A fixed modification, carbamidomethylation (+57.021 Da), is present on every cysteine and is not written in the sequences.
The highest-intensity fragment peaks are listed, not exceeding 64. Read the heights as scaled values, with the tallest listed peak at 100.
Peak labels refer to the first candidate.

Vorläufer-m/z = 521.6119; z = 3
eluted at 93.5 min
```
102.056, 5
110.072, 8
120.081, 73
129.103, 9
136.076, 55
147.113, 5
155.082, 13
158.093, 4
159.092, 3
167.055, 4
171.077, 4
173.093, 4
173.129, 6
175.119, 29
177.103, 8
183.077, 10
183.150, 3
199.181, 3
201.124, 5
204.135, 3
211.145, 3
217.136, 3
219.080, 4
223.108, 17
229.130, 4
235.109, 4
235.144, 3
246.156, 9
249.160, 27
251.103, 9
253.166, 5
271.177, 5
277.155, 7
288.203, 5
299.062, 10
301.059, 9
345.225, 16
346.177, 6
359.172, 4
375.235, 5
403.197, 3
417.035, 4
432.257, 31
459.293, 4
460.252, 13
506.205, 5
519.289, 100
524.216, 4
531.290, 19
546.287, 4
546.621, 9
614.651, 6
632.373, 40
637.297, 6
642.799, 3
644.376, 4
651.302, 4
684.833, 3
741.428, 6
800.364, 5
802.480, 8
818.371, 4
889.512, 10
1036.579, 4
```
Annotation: y1 +R (175.119); y2 +I (288.203); y3 +S (375.235); y4 +G (432.257); y5 +S (519.289); y6 +L (632.373); y8 +GL (802.480); y9 +S (889.512); y10 +F (1036.579); b2 +YI (277.155); b7 (818.371); y1-NH3 (158.093); y2-NH3 (271.177); b3-H2O (346.177); b7-H2O (800.364); a2 (249.160); internal-IS-CO (173.129); internal-IS (201.124); internal-SY-CO (223.108); internal-FS (235.109); internal-SY (251.103); F immonium (120.081); Y immonium (136.076)
Candidates, best first: {"YISYFSGLLSGSIR": "secure, 99%"}
Chemical formula: C73H111N17O21
Error: -0.1 ppm
Matched intensity: 65%
Protein: Tensin-2 (TNS2, Q63HR2)
Neutral mass: 1561.814 Da

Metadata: The biological source of the sample is Homo sapiens. Sample conditions: material: kidney tissue; method: LC-MS/MS, Q Exactive HF. Proteolysis was carried out with trypsin. The fragments were produced by HCD.